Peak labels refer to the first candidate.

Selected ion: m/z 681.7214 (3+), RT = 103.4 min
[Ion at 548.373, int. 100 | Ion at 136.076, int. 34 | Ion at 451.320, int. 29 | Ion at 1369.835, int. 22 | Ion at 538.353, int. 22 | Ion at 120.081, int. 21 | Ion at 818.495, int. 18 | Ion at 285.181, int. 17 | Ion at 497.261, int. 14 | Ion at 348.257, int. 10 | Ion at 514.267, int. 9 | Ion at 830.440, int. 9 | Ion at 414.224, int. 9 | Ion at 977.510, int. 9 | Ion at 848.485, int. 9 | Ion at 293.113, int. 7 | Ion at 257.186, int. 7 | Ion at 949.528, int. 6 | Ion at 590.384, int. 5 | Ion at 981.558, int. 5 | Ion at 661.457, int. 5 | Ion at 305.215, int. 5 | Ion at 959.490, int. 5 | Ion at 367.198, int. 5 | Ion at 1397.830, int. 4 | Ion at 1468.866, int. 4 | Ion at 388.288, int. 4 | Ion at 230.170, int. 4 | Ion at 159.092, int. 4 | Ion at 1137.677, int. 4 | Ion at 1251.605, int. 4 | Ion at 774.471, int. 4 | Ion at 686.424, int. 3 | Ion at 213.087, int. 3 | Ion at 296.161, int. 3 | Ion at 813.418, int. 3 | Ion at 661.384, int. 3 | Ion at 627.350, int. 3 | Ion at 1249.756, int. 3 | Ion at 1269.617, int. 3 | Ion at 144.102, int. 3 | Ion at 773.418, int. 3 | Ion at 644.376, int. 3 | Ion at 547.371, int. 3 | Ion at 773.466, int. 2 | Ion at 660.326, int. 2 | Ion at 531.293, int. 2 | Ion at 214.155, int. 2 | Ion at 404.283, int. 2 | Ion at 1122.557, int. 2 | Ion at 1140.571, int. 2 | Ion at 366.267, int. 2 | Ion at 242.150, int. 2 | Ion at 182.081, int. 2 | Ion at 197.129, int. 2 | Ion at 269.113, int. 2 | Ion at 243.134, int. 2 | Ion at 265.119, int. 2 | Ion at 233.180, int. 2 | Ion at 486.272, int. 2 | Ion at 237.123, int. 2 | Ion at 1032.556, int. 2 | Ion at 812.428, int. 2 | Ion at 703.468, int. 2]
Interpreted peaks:
451.320	y1
548.373	y2
661.457	y3
242.150	b2
531.293	b5
644.376	b6
773.418	b7
830.440	b8
977.510	b9
1140.571	b10
1269.617	b11
949.528	y14-NH3^2
296.161	b3-NH3
367.198	b4-NH3
514.267	b5-NH3
627.350	b6-NH3
812.428	b8-H2O
813.418	b8-NH3
959.490	b9-H2O
1122.557	b10-H2O
1251.605	b11-H2O
214.155	a2
243.134	LE internal
265.119	YE-CO internal
293.113	YE internal
120.081	imm(F)
136.076	imm(Y)
305.215	cleaved tag
Proposed peptide: QLAAFLEGFYEIIPK(tmtpro)
Est. probability: 99%
Calculated mass: 2042.1413 Da
Mass error: +0.5 ppm
Bond coverage: 11 of 14
Precursor neutral mass: 2042.142 Da

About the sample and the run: The sample was taken from Rattus norvegicus. Sample details: material: hippocampus; time: young adult (8 weeks old at start); tmt mix: ethanol gavage and water gavage rats; fraction: 10. Enzyme used for proteolysis: trypsin. The mass spectrometer was Q Exactive HF.